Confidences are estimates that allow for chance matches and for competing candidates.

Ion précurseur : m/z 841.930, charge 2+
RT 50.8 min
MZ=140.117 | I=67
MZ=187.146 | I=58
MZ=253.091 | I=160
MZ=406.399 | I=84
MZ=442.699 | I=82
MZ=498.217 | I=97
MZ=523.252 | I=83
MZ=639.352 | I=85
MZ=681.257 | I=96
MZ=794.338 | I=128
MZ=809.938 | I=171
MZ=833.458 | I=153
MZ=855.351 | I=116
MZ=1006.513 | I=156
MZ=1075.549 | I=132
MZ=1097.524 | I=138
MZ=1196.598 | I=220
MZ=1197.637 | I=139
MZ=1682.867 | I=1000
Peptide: DHADQNIVIM[Oxidation]LVGNK (0.90)
Modifications: oxidation on M10
Calculated monoisotopic mass: 1681.8458 Da
Explained intensity: 17%
Bonds covered: 4 of 14
Protein: RH21315p (Rab11, Q8IGH2)
Residues: 111-125
Order not fixed by the main ion series: D1-H2, A3-N6, V8-I9, M10-K15
Peak labels: b2 253.09; b6 681.26; b7 794.34; b9 1006.51

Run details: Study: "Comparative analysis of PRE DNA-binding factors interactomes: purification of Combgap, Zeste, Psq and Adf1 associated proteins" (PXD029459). Organism of origin: Drosophila melanogaster. Proteins were subjected to digestion with trypsin. Note that the instrument was Orbitrap Fusion Lumos.